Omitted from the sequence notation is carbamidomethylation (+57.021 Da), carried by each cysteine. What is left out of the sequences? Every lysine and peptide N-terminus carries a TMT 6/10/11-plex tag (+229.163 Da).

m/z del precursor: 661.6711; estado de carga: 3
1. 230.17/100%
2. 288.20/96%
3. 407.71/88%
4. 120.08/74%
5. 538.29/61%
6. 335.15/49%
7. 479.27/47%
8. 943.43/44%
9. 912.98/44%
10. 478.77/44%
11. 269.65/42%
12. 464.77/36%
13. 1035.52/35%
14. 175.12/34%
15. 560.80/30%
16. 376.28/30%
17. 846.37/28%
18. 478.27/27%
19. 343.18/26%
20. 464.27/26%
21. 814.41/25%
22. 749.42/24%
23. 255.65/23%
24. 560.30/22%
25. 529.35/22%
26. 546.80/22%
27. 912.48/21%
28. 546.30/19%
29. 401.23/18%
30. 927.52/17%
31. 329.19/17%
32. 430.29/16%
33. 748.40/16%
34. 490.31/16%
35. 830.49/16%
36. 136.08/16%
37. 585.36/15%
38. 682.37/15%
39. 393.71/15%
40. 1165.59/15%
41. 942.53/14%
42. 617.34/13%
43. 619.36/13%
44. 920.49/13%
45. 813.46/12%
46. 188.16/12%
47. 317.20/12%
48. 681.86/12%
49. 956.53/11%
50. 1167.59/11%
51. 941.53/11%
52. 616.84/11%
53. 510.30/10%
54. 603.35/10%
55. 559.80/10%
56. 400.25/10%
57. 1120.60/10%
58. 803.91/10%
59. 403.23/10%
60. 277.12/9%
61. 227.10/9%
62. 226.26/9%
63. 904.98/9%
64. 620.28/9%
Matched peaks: 175.12 [y_1 +R] | 335.15 [y_2 +C] | 620.28 [y_5 +LGD] | 846.37 [y_7 +PE] | 943.43 [y_8 +P] | 401.23 [b_2 +GN] | 538.29 [b_3 +H] | 269.65 [b_3^2+] | 343.18 [b_4^2+ +F] | 814.41 [b_5 +E] | 407.71 [b_5^2+] | 682.37 [b_10^2+] | 1120.60 [b_8-17] | 560.80 [b_8-17^2+] | 510.30 [a_3] | 120.08 [imm. F] | 230.17 [cleaved tag]
What it could be:
1) GNHFEILPPELGDCR: 99%
Mods: only the fixed ones
Formula: C84[13C]4H136N23[15N]O26S
Calculated monoisotopic mass: 1981.9883 Da
Protein: Volume-regulated anion channel subunit LRRC8C (LRRC8C, Q8TDW0)
Organism: Homo sapiens

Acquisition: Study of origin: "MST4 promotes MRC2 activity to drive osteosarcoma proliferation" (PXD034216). In terms of species, the sample is from Homo sapiens. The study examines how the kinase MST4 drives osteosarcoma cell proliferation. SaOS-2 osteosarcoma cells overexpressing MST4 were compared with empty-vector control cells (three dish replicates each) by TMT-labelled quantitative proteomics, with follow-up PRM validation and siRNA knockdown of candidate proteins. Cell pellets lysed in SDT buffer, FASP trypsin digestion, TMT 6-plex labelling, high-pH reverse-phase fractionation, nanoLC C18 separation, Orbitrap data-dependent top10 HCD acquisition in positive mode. Cleaved with trypsin. MS instrument: Orbitrap Fusion | fragmentation: HCD.